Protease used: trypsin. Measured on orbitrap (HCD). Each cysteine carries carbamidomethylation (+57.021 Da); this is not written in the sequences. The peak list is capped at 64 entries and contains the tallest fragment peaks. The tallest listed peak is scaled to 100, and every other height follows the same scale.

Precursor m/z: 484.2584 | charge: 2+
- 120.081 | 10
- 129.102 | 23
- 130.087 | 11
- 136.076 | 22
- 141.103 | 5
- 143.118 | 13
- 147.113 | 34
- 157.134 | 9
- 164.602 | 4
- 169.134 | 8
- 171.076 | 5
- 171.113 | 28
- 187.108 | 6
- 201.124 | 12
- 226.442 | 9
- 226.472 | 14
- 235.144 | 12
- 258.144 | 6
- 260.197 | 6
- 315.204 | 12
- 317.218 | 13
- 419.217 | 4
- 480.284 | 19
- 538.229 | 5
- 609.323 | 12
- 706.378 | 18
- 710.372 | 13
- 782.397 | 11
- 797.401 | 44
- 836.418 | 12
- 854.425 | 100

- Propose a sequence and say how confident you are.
  LGSTEYGIK (almost certain, 99%)

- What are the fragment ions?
  129.102: y1-H2O, 130.087: y1-NH3, 136.076: imm. Y, 143.118: a2, 147.113: y1, 171.113: b2, 258.144: b3, 260.197: y2, 317.218: y3, 480.284: y4, 609.323: y5, 710.372: y6, 797.401: y7, 836.418: y8-H2O, 854.425: y8

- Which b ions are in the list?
  b2 and b3.

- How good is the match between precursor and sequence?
  The calculated m/z is 484.2584, so the error is 0.0 ppm.